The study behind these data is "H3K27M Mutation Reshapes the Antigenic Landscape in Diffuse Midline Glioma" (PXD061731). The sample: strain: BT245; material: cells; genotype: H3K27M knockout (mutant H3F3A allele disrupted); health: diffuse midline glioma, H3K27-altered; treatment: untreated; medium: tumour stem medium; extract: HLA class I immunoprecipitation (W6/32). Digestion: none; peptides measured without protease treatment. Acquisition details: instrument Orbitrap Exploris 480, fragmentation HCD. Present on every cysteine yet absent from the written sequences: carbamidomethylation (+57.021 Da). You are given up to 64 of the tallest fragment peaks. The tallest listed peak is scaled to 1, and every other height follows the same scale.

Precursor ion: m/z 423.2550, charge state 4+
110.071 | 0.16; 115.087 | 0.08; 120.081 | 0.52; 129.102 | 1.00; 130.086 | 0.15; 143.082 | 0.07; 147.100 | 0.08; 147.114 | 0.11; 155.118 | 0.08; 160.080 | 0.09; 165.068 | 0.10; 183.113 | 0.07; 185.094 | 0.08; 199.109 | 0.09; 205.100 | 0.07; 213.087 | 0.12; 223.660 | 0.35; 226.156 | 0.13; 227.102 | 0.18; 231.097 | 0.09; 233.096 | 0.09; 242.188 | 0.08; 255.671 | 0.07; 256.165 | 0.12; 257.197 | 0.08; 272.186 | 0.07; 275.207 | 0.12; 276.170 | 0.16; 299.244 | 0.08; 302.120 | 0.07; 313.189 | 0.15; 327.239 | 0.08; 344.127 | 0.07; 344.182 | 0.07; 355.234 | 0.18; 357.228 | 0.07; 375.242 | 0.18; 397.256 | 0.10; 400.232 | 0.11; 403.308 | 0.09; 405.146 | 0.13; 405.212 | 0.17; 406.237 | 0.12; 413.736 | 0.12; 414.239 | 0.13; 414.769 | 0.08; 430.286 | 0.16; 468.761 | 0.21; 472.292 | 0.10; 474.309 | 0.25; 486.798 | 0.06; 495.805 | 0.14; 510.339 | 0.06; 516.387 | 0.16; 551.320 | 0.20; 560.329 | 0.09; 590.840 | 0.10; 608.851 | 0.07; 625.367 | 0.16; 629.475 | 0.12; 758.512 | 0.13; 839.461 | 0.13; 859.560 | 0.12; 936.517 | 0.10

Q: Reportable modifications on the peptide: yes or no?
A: No, nothing to report.

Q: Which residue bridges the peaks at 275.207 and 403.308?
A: For a gap of 128.101, the match is lysine (K), with residue mass 128.095.

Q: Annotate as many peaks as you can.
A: 147.114 (y1), 275.207 (y2), 403.308 (y3), 516.387 (y4), 629.475 (y5), 758.512 (y6), 859.560 (y7), 430.286 (y7^2), 495.805 (y8^2), 560.329 (y9^2), 608.851 (y10^2), 406.237 (y10^3), 472.292 (y12^3), 276.170 (b2), 375.242 (b3), 474.309 (b4), 129.102 (y1-H2O), 130.086 (y1-NH3), 257.197 (y2-H2O), 486.798 (y8-H2O^2), 551.320 (y9-H2O^2), 357.228 (b3-H2O), 327.239 (internal KVV), 344.182 (internal TEI), 120.081 (imm(F))

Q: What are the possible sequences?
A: FKVVPEMTEILKKK - firm
Likely interfering peptide: KAPKISMPDVDLHLK/4 at m/z 423.74, with 397.256 (y3), 510.339 (y4), 625.367 (y5), 839.461 (y7), 936.517 (y8)